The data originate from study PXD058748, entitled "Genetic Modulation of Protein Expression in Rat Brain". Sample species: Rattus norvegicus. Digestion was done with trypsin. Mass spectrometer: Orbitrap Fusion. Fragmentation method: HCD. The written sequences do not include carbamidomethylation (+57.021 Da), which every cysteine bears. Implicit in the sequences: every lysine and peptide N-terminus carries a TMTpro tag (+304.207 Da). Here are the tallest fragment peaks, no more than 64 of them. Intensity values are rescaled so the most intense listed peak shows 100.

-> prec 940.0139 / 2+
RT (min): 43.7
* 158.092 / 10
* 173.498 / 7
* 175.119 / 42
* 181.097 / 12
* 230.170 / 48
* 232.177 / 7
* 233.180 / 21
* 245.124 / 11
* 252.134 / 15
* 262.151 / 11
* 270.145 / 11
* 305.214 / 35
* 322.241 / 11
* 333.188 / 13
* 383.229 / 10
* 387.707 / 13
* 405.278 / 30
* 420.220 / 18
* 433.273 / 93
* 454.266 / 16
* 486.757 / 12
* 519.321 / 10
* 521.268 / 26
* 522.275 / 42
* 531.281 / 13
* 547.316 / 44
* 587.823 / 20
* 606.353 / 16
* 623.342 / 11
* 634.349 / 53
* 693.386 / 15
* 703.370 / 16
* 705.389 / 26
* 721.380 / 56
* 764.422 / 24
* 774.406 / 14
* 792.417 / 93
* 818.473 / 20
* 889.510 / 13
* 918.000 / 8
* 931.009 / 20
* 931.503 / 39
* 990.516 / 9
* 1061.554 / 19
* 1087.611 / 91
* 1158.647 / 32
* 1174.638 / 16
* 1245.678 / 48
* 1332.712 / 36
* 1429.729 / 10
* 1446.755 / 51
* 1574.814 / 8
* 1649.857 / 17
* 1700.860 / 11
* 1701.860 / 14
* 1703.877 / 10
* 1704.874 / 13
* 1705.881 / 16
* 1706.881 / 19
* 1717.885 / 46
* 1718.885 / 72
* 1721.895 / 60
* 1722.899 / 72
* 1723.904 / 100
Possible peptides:
  QNSSAPTALALTSASR, high, 99%
Mods: only the fixed ones
Calculated mass: 1878.0131 Da
Precursor error: +0.1 ppm
Matched intensity: 62%
Backbone bonds with an ion: 14 of 15
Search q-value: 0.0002
Precursor neutral mass: 1878.013 Da
Interpreted peaks: 792.417 [b5] | 433.273 [b1] | 1087.611 [y11] | 721.380 [b4] | 634.349 [b3] | 1446.755 [y15] | 1245.678 [b10] | 547.316 [b2] | 175.119 [y1] | 931.503 [parent-17^2] | 1332.712 [y14] | 305.214 [cleaved tag] | 1158.647 [y12] | 405.278 [a1] | 521.268 [y5] | 705.389 [y7] | 764.422 [a5] | 931.009 [parent-18^2] | 818.473 [y8] | 1061.554 [b8] | 420.220 [y4] | 454.266 [internal PTALA] | 703.370 [b4-18] | 606.353 [a3] | 1174.638 [b9] | 693.386 [a4] | 252.134 [internal APT-18] | 774.406 [b5-18] | 889.510 [y9] | 333.188 [y3] | 245.124 [y2-17] | 270.145 [internal APT] | 623.342 [y13^2] | 262.151 [y2] | 383.229 [internal PTAL] | 519.321 [a2] | 1429.729 [y15-17] | 158.092 [y1-17] | 990.516 [b7]